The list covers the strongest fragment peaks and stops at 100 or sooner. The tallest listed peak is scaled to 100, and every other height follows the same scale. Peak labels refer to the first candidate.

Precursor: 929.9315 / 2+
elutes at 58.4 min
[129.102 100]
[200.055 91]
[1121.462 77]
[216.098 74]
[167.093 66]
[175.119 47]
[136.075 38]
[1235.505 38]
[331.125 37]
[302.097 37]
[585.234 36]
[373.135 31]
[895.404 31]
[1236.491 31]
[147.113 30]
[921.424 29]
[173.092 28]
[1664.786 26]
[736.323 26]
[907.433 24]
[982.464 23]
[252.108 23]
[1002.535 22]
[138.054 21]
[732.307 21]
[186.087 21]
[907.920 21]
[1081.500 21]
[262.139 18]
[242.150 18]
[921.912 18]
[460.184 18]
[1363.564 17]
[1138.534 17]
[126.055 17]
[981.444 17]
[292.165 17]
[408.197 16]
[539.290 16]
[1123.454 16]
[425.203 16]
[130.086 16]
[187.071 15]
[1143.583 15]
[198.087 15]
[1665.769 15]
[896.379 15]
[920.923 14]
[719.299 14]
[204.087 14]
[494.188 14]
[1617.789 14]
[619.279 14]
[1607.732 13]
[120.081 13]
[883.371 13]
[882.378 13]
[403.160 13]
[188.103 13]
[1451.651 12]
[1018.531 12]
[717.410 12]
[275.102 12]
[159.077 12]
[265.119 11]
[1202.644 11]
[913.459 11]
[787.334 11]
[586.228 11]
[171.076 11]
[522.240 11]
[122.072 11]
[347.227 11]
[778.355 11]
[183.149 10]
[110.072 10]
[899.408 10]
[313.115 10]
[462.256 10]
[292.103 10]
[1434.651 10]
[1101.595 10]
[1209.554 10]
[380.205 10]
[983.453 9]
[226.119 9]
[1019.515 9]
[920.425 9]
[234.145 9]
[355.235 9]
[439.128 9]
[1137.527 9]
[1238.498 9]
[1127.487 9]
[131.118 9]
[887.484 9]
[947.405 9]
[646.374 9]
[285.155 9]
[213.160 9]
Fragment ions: 110.072 imm. H; 136.075 imm. Y; 167.093 a1; 175.119 y1; 252.108 b2; 380.205 a4; 408.197 b4; 522.240 b5; 619.279 y5; 778.355 b7; 920.923 precursor-H2O^2; 921.424 precursor-NH3^2; 947.405 b8-NH3; 1081.500 y8; 1127.487 b9; 1209.554 y9; 1434.651 y11-NH3; 1451.651 y11; 1607.732 y13; 1664.786 y14
Possible identities:
* H(+57.02)GGVNQQWYINNTDR (confidence 45%)
* (+57.02)-HGGVNQQWYINNTDR (confidence 25%)
Same sequence; the site is what is uncertain.

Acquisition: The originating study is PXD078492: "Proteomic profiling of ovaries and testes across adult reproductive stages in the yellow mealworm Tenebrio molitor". Material from Tenebrio molitor was analysed. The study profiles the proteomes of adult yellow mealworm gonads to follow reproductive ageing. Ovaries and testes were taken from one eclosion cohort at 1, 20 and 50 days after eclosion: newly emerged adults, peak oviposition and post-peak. Experimental condition: material: ovary; time: 1 days post-eclosion. The enzyme used for digestion was trypsin. Spectra were recorded on Q Exactive HF using HCD fragmentation.